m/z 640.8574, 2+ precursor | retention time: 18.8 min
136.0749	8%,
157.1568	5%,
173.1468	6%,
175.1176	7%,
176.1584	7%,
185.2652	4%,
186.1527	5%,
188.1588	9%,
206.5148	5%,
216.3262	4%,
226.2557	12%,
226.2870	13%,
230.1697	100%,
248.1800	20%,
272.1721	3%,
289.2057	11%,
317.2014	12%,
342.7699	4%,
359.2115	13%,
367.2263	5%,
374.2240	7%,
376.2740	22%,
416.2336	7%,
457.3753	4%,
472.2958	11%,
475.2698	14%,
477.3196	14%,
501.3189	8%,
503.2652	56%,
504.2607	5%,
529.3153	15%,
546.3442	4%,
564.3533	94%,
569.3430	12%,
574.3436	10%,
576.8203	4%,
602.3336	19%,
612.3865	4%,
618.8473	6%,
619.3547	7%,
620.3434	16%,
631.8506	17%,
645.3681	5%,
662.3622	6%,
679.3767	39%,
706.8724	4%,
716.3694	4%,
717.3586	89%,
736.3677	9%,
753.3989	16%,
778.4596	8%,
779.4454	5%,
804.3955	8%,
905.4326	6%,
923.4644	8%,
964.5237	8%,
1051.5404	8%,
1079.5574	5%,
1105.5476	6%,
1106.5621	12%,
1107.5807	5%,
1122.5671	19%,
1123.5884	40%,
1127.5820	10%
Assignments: 376.2740 y1; 477.3196 y2; 564.3533 y3; 679.3767 y4; 778.4596 y5; 964.5237 y7; 317.2014 b1; 374.2240 b2; 503.2652 b3; 602.3336 b4; 717.3586 b5; 804.3955 b6; 905.4326 b7; 546.3442 y3-H2O; 662.3622 y4-NH3; 289.2057 a1; 475.2698 a3; 631.8506 prec-H2O(2+); 230.1697 whole tag
Peptide call: [TMT6plex]-SGEVN[Deamidated]STK[TMT6plex]
Match confidence: 0.99
Other possibilities: none
Modifications: a TMT 6/10/11-plex tag on the N-terminus, deamidation on N5 and a TMT 6/10/11-plex tag on K8 | Calculated mass: 1279.7025 Da | Explained intensity: 58% | Cleavages seen: 7 of 7 | Source protein: Protein SCAF11 (SCAF11, Q99590)

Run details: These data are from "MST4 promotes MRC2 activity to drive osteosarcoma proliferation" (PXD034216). Taxon: Homo sapiens. The digestion used trypsin. These are HCD spectra acquired on Orbitrap Fusion.